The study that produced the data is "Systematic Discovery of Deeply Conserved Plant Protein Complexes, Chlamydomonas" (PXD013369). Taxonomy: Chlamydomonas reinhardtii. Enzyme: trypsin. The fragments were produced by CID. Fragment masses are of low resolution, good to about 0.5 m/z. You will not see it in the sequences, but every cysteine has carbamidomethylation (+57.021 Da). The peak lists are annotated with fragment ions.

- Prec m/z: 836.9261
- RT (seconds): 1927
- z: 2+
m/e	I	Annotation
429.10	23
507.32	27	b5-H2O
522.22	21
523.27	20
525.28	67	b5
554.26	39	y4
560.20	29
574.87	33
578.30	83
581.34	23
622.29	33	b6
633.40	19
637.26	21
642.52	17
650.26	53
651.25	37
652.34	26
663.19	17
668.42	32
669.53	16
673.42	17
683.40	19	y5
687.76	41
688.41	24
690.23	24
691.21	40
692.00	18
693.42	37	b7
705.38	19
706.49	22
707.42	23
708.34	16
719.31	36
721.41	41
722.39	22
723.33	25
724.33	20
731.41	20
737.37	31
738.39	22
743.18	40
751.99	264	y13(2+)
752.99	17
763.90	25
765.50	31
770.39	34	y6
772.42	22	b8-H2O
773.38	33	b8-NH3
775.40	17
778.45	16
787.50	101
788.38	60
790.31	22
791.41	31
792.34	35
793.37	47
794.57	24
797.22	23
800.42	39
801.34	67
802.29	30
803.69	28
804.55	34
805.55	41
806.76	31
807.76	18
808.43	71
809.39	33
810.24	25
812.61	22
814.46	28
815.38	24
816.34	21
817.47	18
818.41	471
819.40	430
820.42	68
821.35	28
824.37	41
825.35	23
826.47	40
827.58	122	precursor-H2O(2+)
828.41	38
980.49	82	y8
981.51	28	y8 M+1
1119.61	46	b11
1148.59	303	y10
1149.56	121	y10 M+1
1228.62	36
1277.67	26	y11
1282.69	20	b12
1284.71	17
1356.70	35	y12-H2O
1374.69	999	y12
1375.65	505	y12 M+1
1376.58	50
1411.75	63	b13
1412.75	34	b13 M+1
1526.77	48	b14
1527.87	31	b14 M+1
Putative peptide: GLKPEPAPLSEYEDK, 99%
PTMs: none
Molecular formula: C75H117N17O26
Share of listed intensity explained: 49%
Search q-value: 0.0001
Source protein: Elongation factor Tu, chloroplastic (CHLRE_12g516200v5, A8JHX9)
Position in protein: 830-844
Taxon: Chlamydomonas reinhardtii
Residues whose order the peaks leave open: G1-L2, P8-L9